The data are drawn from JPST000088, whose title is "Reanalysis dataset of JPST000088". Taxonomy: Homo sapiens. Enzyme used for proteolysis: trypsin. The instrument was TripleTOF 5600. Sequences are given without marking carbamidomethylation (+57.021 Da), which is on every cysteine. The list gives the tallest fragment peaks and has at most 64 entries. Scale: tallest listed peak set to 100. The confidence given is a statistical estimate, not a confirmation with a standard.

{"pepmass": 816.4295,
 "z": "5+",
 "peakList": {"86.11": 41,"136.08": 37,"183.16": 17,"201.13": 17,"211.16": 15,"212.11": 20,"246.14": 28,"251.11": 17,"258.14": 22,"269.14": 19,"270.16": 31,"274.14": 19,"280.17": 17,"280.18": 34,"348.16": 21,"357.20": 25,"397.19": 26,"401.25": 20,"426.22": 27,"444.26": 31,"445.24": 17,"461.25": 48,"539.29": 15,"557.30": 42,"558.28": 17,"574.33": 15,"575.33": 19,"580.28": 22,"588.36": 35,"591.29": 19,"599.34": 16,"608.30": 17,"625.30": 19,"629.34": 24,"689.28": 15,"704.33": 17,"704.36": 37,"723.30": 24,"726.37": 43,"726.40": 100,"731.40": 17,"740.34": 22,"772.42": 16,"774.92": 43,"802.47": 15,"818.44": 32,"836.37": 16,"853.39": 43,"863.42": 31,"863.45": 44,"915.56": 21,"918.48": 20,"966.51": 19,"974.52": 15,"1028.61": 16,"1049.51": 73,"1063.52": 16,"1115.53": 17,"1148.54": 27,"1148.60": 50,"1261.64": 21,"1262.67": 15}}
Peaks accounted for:
274.14 internal SVS
558.28 y5
591.29 b5
625.30 internal PNGQEV
704.36 b6
726.37 y7
731.40 y13^2+
774.92 y14^2+
863.45 y8
918.48 y17^2+
966.51 y18-NH3^2+
1049.51 y9
1148.60 y10
Peptide call: DKAEFILPNGQEVDLPISYLTSVSSLIVWHPANPAEK 0.90
Molecular formula: C187H289N45O57
Theoretical neutral mass: 4077.1099 Da
Precursor error: +0.3 ppm
Intensity explained: 26%
From protein: Microtubule-associated protein 1B (MAP1B, P46821)
Residues: 447-483
Observed mass: 4077.111 Da
Order not fixed by the main ion series: D1-F5, L7-L20, T21-V23, S25-I27, P31-A32, N33-K37